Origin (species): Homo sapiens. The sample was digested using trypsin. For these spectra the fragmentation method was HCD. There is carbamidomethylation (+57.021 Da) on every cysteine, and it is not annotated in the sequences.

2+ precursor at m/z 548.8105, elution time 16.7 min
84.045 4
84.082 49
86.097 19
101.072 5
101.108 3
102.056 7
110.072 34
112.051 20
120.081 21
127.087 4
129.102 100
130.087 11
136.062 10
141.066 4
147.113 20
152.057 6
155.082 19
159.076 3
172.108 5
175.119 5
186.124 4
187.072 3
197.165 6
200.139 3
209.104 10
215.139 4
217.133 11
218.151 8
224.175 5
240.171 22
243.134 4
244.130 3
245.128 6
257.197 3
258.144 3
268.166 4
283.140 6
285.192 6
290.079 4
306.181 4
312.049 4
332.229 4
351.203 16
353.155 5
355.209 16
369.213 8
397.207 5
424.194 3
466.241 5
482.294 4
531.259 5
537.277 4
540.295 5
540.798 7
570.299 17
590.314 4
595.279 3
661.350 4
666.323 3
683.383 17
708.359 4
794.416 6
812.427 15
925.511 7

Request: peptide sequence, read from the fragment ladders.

Converting the precursor at m/z 548.8105 (2+) to neutral mass gives 1095.606 Da.

y series, read from the C-terminus, beginning at water plus a proton (19.018):
y1 147.113: +128.095 = K
y2 218.151: +71.038 = A
y3 355.209: +137.058 = H
y5 570.299: +215.090 = a gap that may be N + T, or Q + S (this step gives no order)
y6 683.383: +113.084 = L/I
y7 812.427: +129.044 = E
y8 925.511: +113.084 = L/I
Last y ion to MH+: 171.10 = K with the terminal +43.01

In the b series, reading runs from the N-terminus and begins at a proton (1.007):
b1 172.108: +171.101 = K with the terminal +43.01
b2 285.192: +113.084 = L/I

What the steps support is [Carbamyl]-KLEL<gap 215.090>HAK; they leave the rest open. Any L could be I.

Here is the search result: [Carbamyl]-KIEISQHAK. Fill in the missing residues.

215.090 Da is SQ, whose residues add up to 215.091.
Calculated mass 1095.604 Da; observed 1095.606 Da.

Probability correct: 99%
Fragment annotation: 84.045 -> imm. E-H2O, 84.082 -> imm. K-NH3, 86.097 -> imm. L/I, 101.072 -> imm. Q, 101.108 -> imm. K, 102.056 -> imm. E, 110.072 -> imm. H, 129.102 -> y1-H2O, 130.087 -> y1-NH3, 147.113 -> y1, 172.108 -> b1, 200.139 -> y2-H2O, 218.151 -> y2, 257.197 -> a2, 268.166 -> b2-NH3, 285.192 -> b2, 353.155 -> SQH internal, 355.209 -> y3, 397.207 -> b3-NH3, 424.194 -> SQHA internal, 466.241 -> y4-NH3, 540.295 -> parent-NH3^2+, 570.299 -> y5, 683.383 -> y6, 794.416 -> y7-H2O, 812.427 -> y7, 925.511 -> y8